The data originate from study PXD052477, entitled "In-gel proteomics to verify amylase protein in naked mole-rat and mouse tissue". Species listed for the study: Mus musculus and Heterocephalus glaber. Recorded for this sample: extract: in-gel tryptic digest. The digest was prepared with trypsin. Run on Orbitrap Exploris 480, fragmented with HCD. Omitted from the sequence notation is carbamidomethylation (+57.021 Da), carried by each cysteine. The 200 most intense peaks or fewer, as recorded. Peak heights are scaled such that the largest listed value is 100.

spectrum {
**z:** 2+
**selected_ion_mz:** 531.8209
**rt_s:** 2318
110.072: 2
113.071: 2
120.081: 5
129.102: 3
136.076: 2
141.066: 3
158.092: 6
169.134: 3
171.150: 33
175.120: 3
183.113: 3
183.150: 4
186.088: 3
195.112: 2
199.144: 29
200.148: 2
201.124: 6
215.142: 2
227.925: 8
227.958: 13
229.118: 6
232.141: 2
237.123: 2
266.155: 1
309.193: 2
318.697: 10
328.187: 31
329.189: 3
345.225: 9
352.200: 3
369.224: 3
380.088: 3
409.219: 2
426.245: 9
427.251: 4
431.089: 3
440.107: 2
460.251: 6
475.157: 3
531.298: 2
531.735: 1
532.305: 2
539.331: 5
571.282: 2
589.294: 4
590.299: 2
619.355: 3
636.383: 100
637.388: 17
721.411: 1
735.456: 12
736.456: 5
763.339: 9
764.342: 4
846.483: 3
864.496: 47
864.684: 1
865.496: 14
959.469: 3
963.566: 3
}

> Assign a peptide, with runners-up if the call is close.
  VVEVPLGPPR [very strong]

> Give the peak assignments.
175.120 y1, 369.224 y3, 426.245 y4, 539.331 y5, 636.383 y6, 318.697 y6^2, 735.456 y7, 864.496 y8, 963.566 y9, 199.144 b2, 328.187 b3, 158.092 y1-NH3, 352.200 y3-NH3, 409.219 y4-NH3, 619.355 y6-NH3, 846.483 y8-H2O, 171.150 a2, 195.112 internal PP, 201.124 internal VE-CO, 229.118 internal VE, 200.148 b2 13C, 329.189 b3 13C, 427.251 y4 13C, 637.388 y6 13C, 736.456 y7 13C, 865.496 y8 13C

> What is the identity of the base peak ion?
The annotation at m/z 636.383 is y6, which stands for the last 6 residues (PLGPPR), charge 1+.

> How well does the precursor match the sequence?
The theoretical m/z is 531.8189, which gives an error of +3.7 ppm.

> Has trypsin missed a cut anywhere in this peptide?
None were missed.

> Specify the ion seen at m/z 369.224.
The m/z 369.224 peak is y3, meaning the last 3 residues (PPR), charge 1+.